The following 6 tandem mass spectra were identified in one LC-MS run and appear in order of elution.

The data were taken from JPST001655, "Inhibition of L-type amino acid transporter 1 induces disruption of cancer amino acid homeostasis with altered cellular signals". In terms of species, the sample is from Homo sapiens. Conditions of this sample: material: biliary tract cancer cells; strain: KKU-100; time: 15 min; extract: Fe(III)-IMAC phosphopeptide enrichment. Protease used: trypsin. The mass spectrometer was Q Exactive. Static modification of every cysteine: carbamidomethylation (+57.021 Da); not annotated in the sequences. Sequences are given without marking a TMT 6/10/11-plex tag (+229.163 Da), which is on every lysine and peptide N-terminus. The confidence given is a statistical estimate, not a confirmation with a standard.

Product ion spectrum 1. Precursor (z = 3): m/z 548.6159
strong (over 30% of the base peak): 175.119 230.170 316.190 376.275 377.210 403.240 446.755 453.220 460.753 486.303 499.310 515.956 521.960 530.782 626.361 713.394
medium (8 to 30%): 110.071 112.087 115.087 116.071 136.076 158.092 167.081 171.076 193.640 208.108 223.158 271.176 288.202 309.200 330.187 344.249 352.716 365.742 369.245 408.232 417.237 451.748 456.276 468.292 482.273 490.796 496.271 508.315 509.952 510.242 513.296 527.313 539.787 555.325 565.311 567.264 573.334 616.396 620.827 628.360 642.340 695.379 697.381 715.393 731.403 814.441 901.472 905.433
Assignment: RSATSTSAS(+79.97)PTLR (prob. 0.98)
PTMs: phosphorylation on S9
Measured neutral mass: 1642.826 Da
Peak assignments: 112.087 = immonium R-17, 158.092 = y1-17, 175.119 = y1, 193.640 = b1^2, 230.170 = cleaved tag, 271.176 = y2-17, 288.202 = y2, 408.232 = b6-18^2, 417.237 = b6^2, 451.748 = b7-18^2, 456.276 = b2-17, 460.753 = b7^2, 468.292 = y4-18, 486.303 = y4, 496.271 = b8^2, 515.956 = parent-98^3, 527.313 = b3-17, 530.782 = b9-98^2, 555.325 = y5-98, 626.361 = y6-98, 628.360 = b4-17, 713.394 = y7-98, 715.393 = b5-17, 814.441 = y8-98, 901.472 = y9-98

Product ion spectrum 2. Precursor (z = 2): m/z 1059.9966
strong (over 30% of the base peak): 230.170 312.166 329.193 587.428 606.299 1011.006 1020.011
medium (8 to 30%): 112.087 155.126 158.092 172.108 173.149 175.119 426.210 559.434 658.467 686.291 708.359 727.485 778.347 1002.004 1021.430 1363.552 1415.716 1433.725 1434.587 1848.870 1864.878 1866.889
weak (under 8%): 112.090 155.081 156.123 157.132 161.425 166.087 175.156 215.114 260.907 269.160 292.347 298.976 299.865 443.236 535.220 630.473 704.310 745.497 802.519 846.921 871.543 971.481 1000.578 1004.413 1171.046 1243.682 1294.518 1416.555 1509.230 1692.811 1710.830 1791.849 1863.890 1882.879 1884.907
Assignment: KASGS(+79.97)ENEGDYNPGR (prob. 0.95)
PTMs: phosphorylation on S5
Measured neutral mass: 2117.979 Da
Peak assignments: 112.087 = immonium R-17, 155.081 = internal-PG, 158.092 = y1-17, 175.119 = y1, 215.114 = y2-17, 230.170 = cleaved tag, 312.166 = y3-17, 329.193 = y3, 426.210 = y4-17, 443.236 = y4, 559.434 = a1, 587.428 = b1, 606.299 = y5, 630.473 = a2, 658.467 = b2, 708.359 = b10-98^2, 727.485 = b3-18, 745.497 = b3, 778.347 = y7, 802.519 = b4, 846.921 = b12-98^2, 871.543 = b5-98, 1000.578 = b6-98, 1004.413 = y9-17, 1011.006 = parent-98^2, 1021.430 = y9, 1363.552 = y13-98, 1415.716 = b10-98, 1434.587 = y14-98, 1692.811 = b12-98

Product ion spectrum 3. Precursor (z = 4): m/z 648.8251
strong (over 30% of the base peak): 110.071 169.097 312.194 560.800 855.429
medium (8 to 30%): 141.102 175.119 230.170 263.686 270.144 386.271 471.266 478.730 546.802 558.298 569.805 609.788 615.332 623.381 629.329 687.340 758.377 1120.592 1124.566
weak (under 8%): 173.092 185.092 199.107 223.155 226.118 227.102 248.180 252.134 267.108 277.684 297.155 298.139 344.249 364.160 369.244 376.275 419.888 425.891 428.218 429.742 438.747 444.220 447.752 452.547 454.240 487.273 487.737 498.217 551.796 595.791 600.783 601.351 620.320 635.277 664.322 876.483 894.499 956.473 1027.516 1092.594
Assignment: RPAS(+79.97)PSSPEHLPATPAESPAQR (prob. 0.95)
PTMs: phosphorylation on S4
Measured neutral mass: 2591.271 Da
Peak assignments: 110.071 = immonium H, 141.102 = internal-PA-28, 169.097 = internal-PA, 173.092 = internal-AT, 175.119 = y1, 185.092 = internal-PS, 199.107 = internal-TP, 227.102 = internal-PE, 230.170 = cleaved tag, 252.134 = internal-PAT-18, 267.108 = internal-EH, 270.144 = internal-PAT, 277.684 = b3^2, 297.155 = internal-PAQ, 298.139 = internal-PAE, 312.194 = b4-98^2, 364.160 = internal-PEH, 386.271 = b1, 428.218 = y8^2, 444.220 = b6-18^2, 447.752 = b7-98^2, 452.547 = b10^3, 454.240 = y4-17, 471.266 = y4, 487.737 = b7-18^2, 498.217 = internal-PSSPE, 558.298 = y5, 560.800 = b9-98^2, 600.783 = b9-18^2, 609.788 = b9^2, 623.381 = b4-98, 629.329 = b10-98^2, 635.277 = internal-PSSPEH, 687.340 = y6, 758.377 = y7, 855.429 = y8, 894.499 = b7-98, 956.473 = y9, 1027.516 = y10, 1120.592 = b9-98, 1124.566 = y11

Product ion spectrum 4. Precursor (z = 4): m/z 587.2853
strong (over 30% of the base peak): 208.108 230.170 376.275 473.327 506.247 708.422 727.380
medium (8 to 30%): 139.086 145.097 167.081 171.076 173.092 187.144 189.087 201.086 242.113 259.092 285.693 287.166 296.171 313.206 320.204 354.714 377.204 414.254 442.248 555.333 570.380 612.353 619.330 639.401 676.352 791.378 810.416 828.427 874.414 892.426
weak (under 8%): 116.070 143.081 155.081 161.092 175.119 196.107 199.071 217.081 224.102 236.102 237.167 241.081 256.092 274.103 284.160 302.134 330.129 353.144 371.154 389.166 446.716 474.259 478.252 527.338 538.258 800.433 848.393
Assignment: M(+15.99)EIGDTLSTAEESS(+79.97)PPK (prob. 0.95)
PTMs: oxidation on M1 and phosphorylation on S14
Measured neutral mass: 2345.112 Da
Peak assignments: 230.170 = cleaved tag, 237.167 = y2^2, 256.092 = internal-GDT-18, 274.103 = internal-GDT, 285.693 = y3^2, 302.134 = internal-TAE, 320.204 = y4-98^2, 330.129 = internal-AEE, 376.275 = y1, 377.204 = b1, 389.166 = internal-STAE, 442.248 = b2-64, 473.327 = y2, 478.252 = a2, 506.247 = b2, 555.333 = b3-64, 570.380 = y3, 612.353 = b4-64, 619.330 = b3, 639.401 = y4-98, 676.352 = b4, 727.380 = b5-64, 791.378 = b5, 828.427 = b6-64, 874.414 = b6-18, 892.426 = b6

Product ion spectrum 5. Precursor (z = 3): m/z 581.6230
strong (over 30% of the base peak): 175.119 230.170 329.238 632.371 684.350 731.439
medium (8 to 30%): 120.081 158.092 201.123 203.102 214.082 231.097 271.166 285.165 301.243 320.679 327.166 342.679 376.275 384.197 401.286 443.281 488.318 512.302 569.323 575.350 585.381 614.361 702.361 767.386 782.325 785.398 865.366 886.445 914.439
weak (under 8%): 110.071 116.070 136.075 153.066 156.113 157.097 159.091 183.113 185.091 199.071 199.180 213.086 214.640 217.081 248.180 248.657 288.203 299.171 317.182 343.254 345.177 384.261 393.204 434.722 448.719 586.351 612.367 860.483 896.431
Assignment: VNS(+79.97)GDTEVGSSLLR (prob. 0.99)
PTMs: phosphorylation on S3
Measured neutral mass: 1741.847 Da
Peak assignments: 157.097 = internal-VG, 158.092 = y1-17, 175.119 = y1, 183.113 = internal-SL-18, 199.071 = internal-DT-18, 201.123 = internal-SL, 203.102 = internal-TE-28, 213.086 = internal-TE-18, 217.081 = internal-DT, 230.170 = cleaved tag, 231.097 = internal-TE, 288.203 = y2, 301.243 = a1, 329.238 = b1, 345.177 = internal-GSSL, 384.261 = y3-17, 401.286 = y3, 443.281 = b2, 488.318 = y4, 512.302 = b3-98, 569.323 = b4-98, 575.350 = y5, 614.361 = y6-18, 632.371 = y6, 684.350 = b5-98, 731.439 = y7, 782.325 = b5, 785.398 = b6-98, 860.483 = y8, 865.366 = b6-18, 914.439 = b7-98

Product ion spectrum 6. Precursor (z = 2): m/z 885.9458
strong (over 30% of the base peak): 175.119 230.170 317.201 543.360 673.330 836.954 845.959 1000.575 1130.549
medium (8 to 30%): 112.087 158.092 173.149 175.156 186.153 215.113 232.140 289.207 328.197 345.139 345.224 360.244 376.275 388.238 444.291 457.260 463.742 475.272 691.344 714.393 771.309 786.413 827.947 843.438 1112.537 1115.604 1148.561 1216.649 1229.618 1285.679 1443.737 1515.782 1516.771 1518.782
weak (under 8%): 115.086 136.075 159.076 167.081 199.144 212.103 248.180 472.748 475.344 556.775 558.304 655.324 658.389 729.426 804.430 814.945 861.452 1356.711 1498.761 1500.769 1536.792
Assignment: SAS(+79.97)TDLGTADVVLGR (prob. 0.85); or SAST(+79.97)DLGTADVVLGR (prob. 0.15)
Too few site-determining ions to place the modification firmly.
PTMs: phosphorylation on S3
Measured neutral mass: 1769.877 Da
Peak assignments, assuming the first: 112.087 = immonium R-17, 158.092 = y1-17, 159.076 = internal-GT, 175.119 = y1, 199.144 = internal-VV, 215.113 = y2-17, 230.170 = cleaved tag, 232.140 = y2, 289.207 = a1, 317.201 = b1, 328.197 = y3-17, 345.139 = internal-GTAD, 345.224 = y3, 360.244 = a2, 388.238 = b2, 444.291 = y4, 457.260 = b3-98, 543.360 = y5, 558.304 = y11^2, 658.389 = y6, 673.330 = b5-98, 729.426 = y7, 771.309 = b5, 786.413 = b6-98, 836.954 = parent-98^2, 843.438 = b7-98, 1000.575 = y10, 1115.604 = y11, 1130.549 = b10-98, 1216.649 = y12, 1229.618 = b11-98, 1285.679 = y13-98, 1356.711 = y14-98